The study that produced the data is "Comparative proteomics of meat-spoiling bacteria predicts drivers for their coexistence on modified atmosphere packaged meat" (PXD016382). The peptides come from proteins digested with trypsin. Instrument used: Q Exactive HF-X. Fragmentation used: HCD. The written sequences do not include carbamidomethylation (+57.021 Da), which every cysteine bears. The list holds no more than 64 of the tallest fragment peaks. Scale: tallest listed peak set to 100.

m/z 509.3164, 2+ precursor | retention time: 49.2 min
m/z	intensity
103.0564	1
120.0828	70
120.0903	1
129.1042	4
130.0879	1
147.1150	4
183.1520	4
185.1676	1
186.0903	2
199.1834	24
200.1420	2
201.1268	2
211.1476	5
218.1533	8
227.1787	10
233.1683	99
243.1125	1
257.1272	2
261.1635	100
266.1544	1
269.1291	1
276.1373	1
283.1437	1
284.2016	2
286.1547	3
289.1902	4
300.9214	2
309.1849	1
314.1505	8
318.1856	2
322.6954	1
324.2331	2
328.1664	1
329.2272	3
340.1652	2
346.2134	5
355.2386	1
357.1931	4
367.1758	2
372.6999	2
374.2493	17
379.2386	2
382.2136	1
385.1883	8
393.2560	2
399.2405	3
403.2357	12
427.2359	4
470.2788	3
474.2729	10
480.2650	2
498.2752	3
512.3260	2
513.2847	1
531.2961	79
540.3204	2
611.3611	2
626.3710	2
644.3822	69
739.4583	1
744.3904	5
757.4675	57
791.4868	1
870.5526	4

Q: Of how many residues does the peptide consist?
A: Length: 11 residues.

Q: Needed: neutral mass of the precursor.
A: The calculation (m/z − 1.00728) × 2 returns 1016.618 Da.

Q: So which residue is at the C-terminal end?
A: Lysine [K].

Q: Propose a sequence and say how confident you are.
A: {"FLIIGAGGAAK": "99%"}

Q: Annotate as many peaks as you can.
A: 120.0828 = immonium F, 129.1042 = y1-H2O+, 130.0879 = y1-NH3+, 147.1150 = y1+, 186.0903 = internal GAG, 199.1834 = internal LI-CO, 200.1420 = y2-H2O+, 201.1268 = y2-NH3+, 218.1533 = y2+, 227.1787 = internal LI, 233.1683 = a2+, 243.1125 = internal GAGG, 257.1272 = internal AGGA, 261.1635 = b2+, 266.1544 = y7++, 284.2016 = internal IIG, 289.1902 = y3+, 322.6954 = y8++, 346.2134 = y4+, 355.2386 = internal IIGA, 374.2493 = b3+, 379.2386 = y9++, 403.2357 = y5+, 474.2729 = y6+, 531.2961 = y7+, 644.3822 = y8+, 757.4675 = y9+, 870.5526 = y10+

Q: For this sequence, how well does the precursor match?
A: Computed m/z 509.3082, giving +16.1 ppm error.

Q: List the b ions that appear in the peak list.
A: b2 and b3.

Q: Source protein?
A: Shikimate dehydrogenase (NADP(+)) (aroE, A0A1D2LAQ0, Brochothrix thermosphacta), residues 123 to 133.

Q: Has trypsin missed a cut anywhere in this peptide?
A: Missed sites: 0.